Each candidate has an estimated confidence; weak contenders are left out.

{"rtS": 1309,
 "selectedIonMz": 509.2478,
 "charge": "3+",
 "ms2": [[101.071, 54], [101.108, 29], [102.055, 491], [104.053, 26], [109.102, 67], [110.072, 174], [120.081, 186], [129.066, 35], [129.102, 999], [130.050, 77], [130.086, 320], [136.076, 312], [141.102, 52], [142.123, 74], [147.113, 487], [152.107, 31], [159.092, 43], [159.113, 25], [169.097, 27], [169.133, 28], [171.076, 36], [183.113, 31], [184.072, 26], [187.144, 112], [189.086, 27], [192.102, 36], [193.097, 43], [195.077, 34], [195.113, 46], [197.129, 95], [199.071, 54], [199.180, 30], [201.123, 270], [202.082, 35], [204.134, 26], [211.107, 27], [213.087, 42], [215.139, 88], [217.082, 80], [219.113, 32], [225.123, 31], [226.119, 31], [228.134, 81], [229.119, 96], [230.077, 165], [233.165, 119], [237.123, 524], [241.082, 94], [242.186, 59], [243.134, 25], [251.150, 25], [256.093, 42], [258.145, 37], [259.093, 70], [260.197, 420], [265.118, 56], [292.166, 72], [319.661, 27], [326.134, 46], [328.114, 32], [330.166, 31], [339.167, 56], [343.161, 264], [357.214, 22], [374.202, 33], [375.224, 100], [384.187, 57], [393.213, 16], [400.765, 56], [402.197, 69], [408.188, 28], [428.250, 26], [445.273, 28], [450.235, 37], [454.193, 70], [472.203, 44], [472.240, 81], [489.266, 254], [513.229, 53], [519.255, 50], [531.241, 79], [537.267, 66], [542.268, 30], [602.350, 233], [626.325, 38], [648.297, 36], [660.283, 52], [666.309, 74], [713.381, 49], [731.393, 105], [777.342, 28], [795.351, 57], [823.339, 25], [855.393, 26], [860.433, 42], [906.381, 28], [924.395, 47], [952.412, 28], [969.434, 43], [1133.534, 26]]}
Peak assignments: y1 147.113, y2 260.197, y3 375.224, y4 489.266, y5 602.350, y6 731.393, y7 860.433, y10 1133.534, b2 265.118, b3 393.213, b4 450.235, b5 537.267, b6 666.309, b7 795.351, b8 924.395, y1-H2O 129.102, y1-NH3 130.086, y2-H2O 242.186, y3-H2O 357.214, y4-NH3 472.240, y6-H2O 713.381, b5-H2O 519.255, b6-H2O 648.297, b7-H2O 777.342, b8-H2O 906.381, a2 237.123, internal LND 343.161, internal KGSE 402.197, internal ELND 472.203, imm(K) 101.108, imm(E) 102.055, imm(Y) 136.076
Proposed peptide: TYKGSEEELNDIK
Confidence: 90%
PTMs: none; Formula: C65H104N16O26; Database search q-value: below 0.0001; Taxon: Mus musculus; Residues whose order the peaks leave open: T1-Y2
Probably mixed in: LTDIINNDHENVK/3 at m/z 508.93, with b2 215.139, b3 330.166, y5 626.325, y7 855.393, y8 969.434

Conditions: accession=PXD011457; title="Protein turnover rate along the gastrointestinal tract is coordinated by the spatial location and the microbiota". Sample source (organism): Mus musculus. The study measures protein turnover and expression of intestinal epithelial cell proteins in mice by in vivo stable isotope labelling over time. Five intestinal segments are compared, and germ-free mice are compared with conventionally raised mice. Conditions of this sample: fraction: SAX fraction pH 3. enzyme=trypsin. The spectra were recorded with HCD fragmentation.